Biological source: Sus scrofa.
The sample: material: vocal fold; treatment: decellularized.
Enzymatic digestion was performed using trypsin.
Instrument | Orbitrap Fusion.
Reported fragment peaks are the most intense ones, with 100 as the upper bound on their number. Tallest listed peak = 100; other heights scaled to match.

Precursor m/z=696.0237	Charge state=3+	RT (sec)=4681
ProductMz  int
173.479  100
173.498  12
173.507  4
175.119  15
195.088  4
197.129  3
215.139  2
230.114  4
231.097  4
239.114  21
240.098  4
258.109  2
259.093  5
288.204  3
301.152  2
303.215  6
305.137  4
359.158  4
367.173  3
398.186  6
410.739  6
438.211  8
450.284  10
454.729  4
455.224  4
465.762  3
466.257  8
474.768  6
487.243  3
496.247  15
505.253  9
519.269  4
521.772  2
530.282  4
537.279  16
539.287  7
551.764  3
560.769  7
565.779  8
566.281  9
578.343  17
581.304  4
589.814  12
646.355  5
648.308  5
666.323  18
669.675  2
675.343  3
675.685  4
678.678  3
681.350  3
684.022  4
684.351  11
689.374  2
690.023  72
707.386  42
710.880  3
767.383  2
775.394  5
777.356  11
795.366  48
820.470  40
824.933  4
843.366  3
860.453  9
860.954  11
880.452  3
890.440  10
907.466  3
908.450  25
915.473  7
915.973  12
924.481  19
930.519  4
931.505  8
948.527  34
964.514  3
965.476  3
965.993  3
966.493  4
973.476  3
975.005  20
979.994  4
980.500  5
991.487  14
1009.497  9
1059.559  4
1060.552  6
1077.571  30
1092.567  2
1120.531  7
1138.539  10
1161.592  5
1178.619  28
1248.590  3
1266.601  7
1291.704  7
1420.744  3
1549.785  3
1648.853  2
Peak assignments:
175.12: y1 +R
303.22: y2 +K
450.28: y3 +F
578.34: y4 +Q
707.39: y5 +E
820.47: y6 +L
410.74: y6++
948.53: y7 +Q
474.77: y7++
1077.57: y8 +E
539.29: y8++
1178.62: y9 +T
589.81: y9++
1291.70: y10 +L
646.36: y10++
1420.74: y11 +E
710.88: y11++
1549.79: y12 +E
775.39: y12++
1648.85: y13 +V
824.93: y13++
860.45: y14++ +A
924.48: y15++ +Q
975.01: y16++ +T
239.11: b2 +HT
367.17: b3 +Q
438.21: b4 +A
537.28: b5 +V
666.32: b6 +E
795.37: b7 +E
398.19: b7++
908.45: b8 +L
454.73: b8++
1009.50: b9 +T
505.25: b9++
1138.54: b10 +E
1266.60: b11 +Q
689.37: y5-H2O
930.52: y7-H2O
931.51: y7-NH3
465.76: y7-H2O++
466.26: y7-NH3++
1059.56: y8-H2O
1060.55: y8-NH3
530.28: y8-H2O++
1161.59: y9-NH3
581.30: y9-NH3++
915.47: y15-H2O++
915.97: y15-NH3++
965.99: y16-H2O++
966.49: y16-NH3++
519.27: b5-H2O
648.31: b6-H2O
777.36: b7-H2O
890.44: b8-H2O
991.49: b9-H2O
496.25: b9-H2O++
1120.53: b10-H2O
560.77: b10-H2O++
1248.59: b11-H2O
880.45: a8
690.02: prec-H2O+++
197.13: internal LT-H2O
215.14: internal LT
230.11: internal TQ
231.10: internal TE
240.10: internal EQ-H2O
258.11: internal EQ
259.09: internal EE
301.15: internal TQA
359.16: internal TEQ
860.95: y14++ isotope
Best hit: HTQAVEELTEQLEQFKR
ID confidence: 0.99
Modifications: none
Elemental formula: C90H144N26O31
Calculated monoisotopic mass: 2085.0491 Da
Precursor error: +0.1 ppm
Matched intensity: 79%
Cleavages seen: 16 of 16
Precursor neutral mass: 2085.049 Da
Order not shown by the fragments: none